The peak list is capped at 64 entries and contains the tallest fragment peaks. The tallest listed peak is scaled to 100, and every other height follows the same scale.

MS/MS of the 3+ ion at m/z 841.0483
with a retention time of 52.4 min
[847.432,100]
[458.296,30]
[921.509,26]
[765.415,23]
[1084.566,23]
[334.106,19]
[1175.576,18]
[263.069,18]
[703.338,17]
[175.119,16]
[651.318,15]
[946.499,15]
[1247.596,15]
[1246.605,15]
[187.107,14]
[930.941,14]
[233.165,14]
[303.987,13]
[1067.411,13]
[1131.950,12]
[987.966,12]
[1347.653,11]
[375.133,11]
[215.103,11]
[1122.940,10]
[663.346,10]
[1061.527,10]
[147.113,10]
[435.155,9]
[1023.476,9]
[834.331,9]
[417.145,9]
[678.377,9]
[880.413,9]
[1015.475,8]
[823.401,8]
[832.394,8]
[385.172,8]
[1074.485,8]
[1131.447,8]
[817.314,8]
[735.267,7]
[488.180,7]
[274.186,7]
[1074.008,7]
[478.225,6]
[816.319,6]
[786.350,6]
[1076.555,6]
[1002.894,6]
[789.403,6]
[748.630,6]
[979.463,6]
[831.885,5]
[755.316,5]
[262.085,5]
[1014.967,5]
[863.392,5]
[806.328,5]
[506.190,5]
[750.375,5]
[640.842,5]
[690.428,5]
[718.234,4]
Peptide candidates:
1. VDC(cam)TANTNTC(cam)NK(cm)YGVSGYPTLK, probability 70%
Precursor neutral mass: 2520.123 Da
Fragment ions:
y1+: 147.11
a2+: 187.11
b2+: 215.10
b3+: 375.13
y4+: 458.30
y6+: 678.38
y7+: 765.42
y14++: 823.40
y15++: 880.41
y9+: 921.51
y16++: 930.94
y17-NH3++: 979.46
y17++: 987.97
y18-NH3++: 1014.97
y18-NH3++ isotope: 1015.48
y18++: 1023.48
y19++: 1074.01
y10+: 1084.57

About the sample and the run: The sample is from Bos taurus. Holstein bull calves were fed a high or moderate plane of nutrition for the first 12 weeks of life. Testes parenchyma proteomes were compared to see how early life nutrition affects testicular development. Sample details: material: testes parenchyma. The enzyme used for digestion was trypsin. Instrument = Q Exactive; fragmentation = HCD.